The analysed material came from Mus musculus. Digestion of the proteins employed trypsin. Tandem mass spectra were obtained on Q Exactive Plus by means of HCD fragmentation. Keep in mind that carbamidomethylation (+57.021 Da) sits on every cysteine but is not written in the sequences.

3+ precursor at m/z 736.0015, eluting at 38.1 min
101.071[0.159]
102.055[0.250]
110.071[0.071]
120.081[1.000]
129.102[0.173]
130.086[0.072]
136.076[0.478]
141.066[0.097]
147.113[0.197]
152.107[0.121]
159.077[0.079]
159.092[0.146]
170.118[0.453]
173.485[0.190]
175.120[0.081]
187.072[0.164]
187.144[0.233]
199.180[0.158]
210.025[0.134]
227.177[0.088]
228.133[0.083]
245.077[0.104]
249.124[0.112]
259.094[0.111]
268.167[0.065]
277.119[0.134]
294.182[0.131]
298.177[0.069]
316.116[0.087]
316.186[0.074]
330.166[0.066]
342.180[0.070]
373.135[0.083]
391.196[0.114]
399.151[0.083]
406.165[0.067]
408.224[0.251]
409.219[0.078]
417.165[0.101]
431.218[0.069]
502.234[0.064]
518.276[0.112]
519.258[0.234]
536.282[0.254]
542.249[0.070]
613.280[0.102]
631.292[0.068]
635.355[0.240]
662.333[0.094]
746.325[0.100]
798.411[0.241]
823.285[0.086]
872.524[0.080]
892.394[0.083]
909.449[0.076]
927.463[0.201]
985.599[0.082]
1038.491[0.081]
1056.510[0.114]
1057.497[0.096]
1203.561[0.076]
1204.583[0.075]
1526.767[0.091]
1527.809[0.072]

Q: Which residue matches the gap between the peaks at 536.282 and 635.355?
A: The interval measures 99.073 and matches valine (V), residue mass 99.068.

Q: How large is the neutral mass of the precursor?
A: With 1.00728 as the proton mass, (m/z − 1.00728) × 3 = 2204.983 Da.

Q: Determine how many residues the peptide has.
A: A total of 17 residues.

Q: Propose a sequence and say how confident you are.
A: ADETK(+86.04)DEQFEEYVQNFK, fairly high

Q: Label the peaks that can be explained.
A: 147.113 -> y1 | 294.182 -> y2 | 408.224 -> y3 | 536.282 -> y4 | 635.355 -> y5 | 798.411 -> y6 | 927.463 -> y7 | 1056.510 -> y8 | 1203.561 -> y9 | 187.072 -> b2 | 316.116 -> b3 | 417.165 -> b4 | 631.292 -> b5 | 746.325 -> b6 | 129.102 -> y1-18 | 130.086 -> y1-17 | 391.196 -> y3-17 | 518.276 -> y4-18 | 519.258 -> y4-17 | 909.449 -> y7-18 | 1038.491 -> y8-18 | 399.151 -> b4-18 | 613.280 -> b5-18 | 159.077 -> a2 | 228.133 -> VQ internal | 245.077 -> DE internal | 249.124 -> FE-28 internal | 259.094 -> EE internal | 277.119 -> FE internal | 298.177 -> TK(+86.04)-18 internal | 316.186 -> TK(+86.04) internal | 330.166 -> K(+86.04)D internal | 342.180 -> VQN internal | 373.135 -> DEQ internal | 406.165 -> FEE internal | 431.218 -> TK(+86.04)D internal | 101.071 -> immonium Q | 102.055 -> immonium E | 120.081 -> immonium F | 136.076 -> immonium Y

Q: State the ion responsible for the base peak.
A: The ion immonium F accounts for m/z 120.081: the immonium ion of phenylalanine.

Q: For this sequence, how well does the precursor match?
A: Against the calculated m/z of 735.9989, the error is +3.5 ppm.

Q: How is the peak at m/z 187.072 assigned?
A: For m/z 187.072, the assignment is b2: the first 2 residues (AD), charge 1+.

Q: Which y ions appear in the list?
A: y1, y2, y3, y4, y5, y6, y7, y8 and y9.